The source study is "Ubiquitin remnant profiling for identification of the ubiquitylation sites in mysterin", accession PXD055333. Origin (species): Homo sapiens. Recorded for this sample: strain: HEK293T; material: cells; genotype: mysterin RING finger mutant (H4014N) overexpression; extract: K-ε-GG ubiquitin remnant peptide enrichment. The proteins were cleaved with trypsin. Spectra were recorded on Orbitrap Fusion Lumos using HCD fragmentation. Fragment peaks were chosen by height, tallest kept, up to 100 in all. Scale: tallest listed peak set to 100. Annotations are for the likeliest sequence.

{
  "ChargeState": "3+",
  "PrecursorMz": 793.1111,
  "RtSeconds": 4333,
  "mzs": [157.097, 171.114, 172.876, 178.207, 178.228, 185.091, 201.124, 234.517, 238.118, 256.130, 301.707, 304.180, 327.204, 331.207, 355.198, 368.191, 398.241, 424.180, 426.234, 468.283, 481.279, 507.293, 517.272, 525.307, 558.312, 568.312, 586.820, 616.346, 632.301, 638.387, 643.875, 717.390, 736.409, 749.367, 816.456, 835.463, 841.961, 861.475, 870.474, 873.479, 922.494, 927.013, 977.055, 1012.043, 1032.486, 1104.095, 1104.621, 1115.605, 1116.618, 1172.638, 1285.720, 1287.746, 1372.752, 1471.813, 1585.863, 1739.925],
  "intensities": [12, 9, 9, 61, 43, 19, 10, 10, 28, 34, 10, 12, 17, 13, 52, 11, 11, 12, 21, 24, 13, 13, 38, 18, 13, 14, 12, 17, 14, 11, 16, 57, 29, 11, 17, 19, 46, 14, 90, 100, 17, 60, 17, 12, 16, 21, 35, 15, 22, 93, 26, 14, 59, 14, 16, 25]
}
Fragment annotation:
y3 +GVR	331.207
y5 +GE	517.272
y6 +V	616.346
y7 +T	717.390
y8 +V	816.456
y9 +G	873.479
y10 +K(gg)	1115.605
y10^2	558.312
y11 +G	1172.638
y11^2	586.820
y12 +I	1285.720
y13 +S	1372.752
y14 +V	1471.813
y14^2	736.409
y15 +N	1585.863
y16^2 +P	841.961
y17 +G	1739.925
y17^2	870.474
y18^2 +L	927.013
y22^2	1104.095
b2 +VA	171.114
b4 +PS	355.198
b5 +A	426.234
b6 +V	525.307
b7 +L	638.387
y17-H2O^2	861.475
b6-H2O	507.293
a4	327.204
a5	398.241
internal-GV	157.097
internal-PS	185.091
internal-SI	201.124
internal-APS-H2O	238.118
internal-APS	256.130
internal-GPNV	368.191
internal-PSAVL	468.283
internal-PNVSIG	568.312
Proposed sequence: VAPSAVLGPNVSIGK(gg)GVTVGEGVR, probability 0.99
PTMs: a diglycine remnant of ubiquitin on K15 | Molecular formula: C103H177N31O33 | Calculated mass: 2376.3125 Da | Precursor mass error: -0.4 ppm | Bond coverage: 18 of 23 | Protein: Mannose-1-phosphate guanylyltransferase regulatory subunit alpha (GMPPA, Q96IJ6) | Taxon: Homo sapiens | Neutral mass: 2376.311 Da | Order not shown by the fragments: V1-A2, P3-S4, G20-E21, G22-R24